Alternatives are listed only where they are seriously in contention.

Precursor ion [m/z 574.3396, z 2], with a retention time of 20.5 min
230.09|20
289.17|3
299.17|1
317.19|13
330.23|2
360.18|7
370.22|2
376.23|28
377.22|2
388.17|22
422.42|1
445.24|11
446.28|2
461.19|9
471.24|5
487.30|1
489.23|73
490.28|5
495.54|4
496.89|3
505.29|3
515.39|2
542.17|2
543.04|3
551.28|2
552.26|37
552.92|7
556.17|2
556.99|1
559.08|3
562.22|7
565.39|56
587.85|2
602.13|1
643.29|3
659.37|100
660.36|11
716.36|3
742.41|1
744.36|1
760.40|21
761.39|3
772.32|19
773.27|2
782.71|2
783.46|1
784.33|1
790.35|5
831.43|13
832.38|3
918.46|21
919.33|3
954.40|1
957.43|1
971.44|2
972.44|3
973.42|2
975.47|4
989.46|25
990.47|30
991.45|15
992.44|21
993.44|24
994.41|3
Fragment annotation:
m/z 289.17: a_1
m/z 317.19: b_1
m/z 360.18: a_2
m/z 376.23: y_1
m/z 377.22: y_1 iso1
m/z 388.17: b_2
m/z 461.19: a_3
m/z 471.24: b_3-H2O
m/z 489.23: b_3
m/z 490.28: b_3 iso1
m/z 505.29: y_2
m/z 562.22: y_3
m/z 565.39: precursor-H2O^2
m/z 643.29: b_5
m/z 659.37: y_4
m/z 660.36: y_4 iso1
m/z 760.40: y_5
m/z 761.39: y_5 iso1
m/z 772.32: b_6
m/z 773.27: b_6 iso1
m/z 831.43: y_6
m/z 832.38: y_6 iso1
Potential peptides:
1. (+229.16)-SATPGEK(+229.16) 0.99
Calculated monoisotopic mass: 1146.6650 Da
Species: Mus musculus
Order taken from the database: none

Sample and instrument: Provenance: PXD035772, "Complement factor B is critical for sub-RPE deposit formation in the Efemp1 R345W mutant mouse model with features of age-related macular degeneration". Sample source (organism): Mus musculus. The study tests whether alternative complement pathway factor B (Cfb) is needed for sub-RPE deposit formation in Efemp1 R345W knock-in mice, a model with features of age-related macular degeneration. Eye proteomes from aged mice of different genotypes were compared by TMT11 multiplexed quantitative proteomics. All runs are fractions of one pooled labelled sample. Whole eyes minus lens; reduction, alkylation, ethanol-chloroform precipitation, trypsin digestion, TMT11 labelling, pooled, high-pH reversed-phase fractionation into 12 fractions, SPS-MS3 on Orbitrap Fusion Lumos. Cleaved with trypsin. Fragment spectra were generated by CID and measured on Orbitrap Fusion Lumos. Low-resolution MS/MS; allow 0.5 m/z on fragment masses.